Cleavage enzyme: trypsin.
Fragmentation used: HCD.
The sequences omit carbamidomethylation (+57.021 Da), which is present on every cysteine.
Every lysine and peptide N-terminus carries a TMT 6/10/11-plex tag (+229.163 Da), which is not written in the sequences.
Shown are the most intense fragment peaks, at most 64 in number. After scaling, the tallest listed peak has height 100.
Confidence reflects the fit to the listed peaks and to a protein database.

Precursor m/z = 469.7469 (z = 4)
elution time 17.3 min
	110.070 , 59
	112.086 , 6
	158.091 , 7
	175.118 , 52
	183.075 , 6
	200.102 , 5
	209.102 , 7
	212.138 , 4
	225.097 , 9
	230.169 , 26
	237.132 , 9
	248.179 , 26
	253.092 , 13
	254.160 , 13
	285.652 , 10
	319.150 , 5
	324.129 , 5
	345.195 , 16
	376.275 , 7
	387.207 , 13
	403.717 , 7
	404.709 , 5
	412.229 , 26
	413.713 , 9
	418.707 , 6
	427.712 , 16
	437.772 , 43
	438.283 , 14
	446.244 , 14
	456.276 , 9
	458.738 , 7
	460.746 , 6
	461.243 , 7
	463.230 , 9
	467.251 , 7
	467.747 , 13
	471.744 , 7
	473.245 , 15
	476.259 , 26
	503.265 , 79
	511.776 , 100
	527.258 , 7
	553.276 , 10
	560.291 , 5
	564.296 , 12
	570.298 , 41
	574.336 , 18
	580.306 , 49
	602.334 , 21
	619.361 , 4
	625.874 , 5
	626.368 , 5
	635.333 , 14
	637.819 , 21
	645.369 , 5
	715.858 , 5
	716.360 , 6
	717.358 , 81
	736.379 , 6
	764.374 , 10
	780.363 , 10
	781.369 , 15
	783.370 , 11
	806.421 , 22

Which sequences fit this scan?
DTGVDHAQPRPPSNR
How sure: secure
Not ruled out: none

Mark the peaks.
511.776 → y9 2+
717.358 → b5
503.265 → b3
110.070 → imm(H)
175.118 → y1
580.306 → y10 2+
570.298 → y5
476.259 → y8 2+
230.169 → cleaved tag
412.229 → y7 2+
806.421 → y7-NH3
602.334 → b4
637.819 → y11 2+
574.336 → a4
345.195 → b1
427.712 → b6 2+
473.245 → y4
446.244 → b2
254.160 → internal PR
387.207 → y10 3+
253.092 → internal DH
467.747 → y8-NH3 2+
553.276 → y5-NH3
285.652 → y5 2+
463.230 → b7 2+
225.097 → internal DH-CO
158.091 → y1-NH3
209.102 → internal HA
527.258 → b8 2+
403.717 → y7-NH3 2+
467.251 → y8-H2O 2+
112.086 → imm(R-NH3)
418.707 → b6-H2O 2+
716.360 → y13 2+ M+1
715.858 → y13 2+
324.129 → internal DHA
200.102 → internal AQ

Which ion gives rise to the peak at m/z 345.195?
The peak at m/z 345.195 belongs to b1, i.e. the first residue (D), charge 1+.

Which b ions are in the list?
b1, b2, b3, b4, b5, b6, b7 and b8.

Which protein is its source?
Transcription intermediary factor 1-alpha (Trim24, Q64127, Mus musculus), residues 643 to 657.